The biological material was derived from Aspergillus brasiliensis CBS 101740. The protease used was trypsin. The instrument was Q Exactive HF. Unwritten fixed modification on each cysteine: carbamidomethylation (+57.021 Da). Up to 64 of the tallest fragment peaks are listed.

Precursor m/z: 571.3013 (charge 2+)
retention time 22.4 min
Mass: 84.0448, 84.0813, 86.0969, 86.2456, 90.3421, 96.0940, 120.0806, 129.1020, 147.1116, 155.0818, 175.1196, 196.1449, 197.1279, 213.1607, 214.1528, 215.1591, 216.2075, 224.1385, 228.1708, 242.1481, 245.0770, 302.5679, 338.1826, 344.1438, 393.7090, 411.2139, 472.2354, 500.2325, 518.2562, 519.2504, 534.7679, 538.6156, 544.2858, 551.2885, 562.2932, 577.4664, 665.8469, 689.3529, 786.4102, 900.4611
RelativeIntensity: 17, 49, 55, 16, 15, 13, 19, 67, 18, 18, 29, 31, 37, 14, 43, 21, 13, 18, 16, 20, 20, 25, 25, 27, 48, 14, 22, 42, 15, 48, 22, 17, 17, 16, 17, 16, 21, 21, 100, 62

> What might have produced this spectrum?
- QINPGIGTGER: 99%

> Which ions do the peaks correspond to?
84.0448: immonium E-H2O; 86.0969: immonium L/I; 155.0818: internal PG; 175.1196: y1; 214.1528: a2; 224.1385: b2-H2O; 242.1481: b2; 338.1826: b3-H2O; 393.7090: y8++; 519.2504: y5; 562.2932: prec-H2O++; 689.3529: y7; 786.4102: y8; 900.4611: y9

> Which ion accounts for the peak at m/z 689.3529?
For m/z 689.3529, the assignment is y7: the last 7 residues (GIGTGER), charge 1+.

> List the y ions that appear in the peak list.
y1, y5, y7, y8 and y9.

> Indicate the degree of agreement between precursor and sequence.
Against the calculated m/z of 571.3016, the error is -0.6 ppm.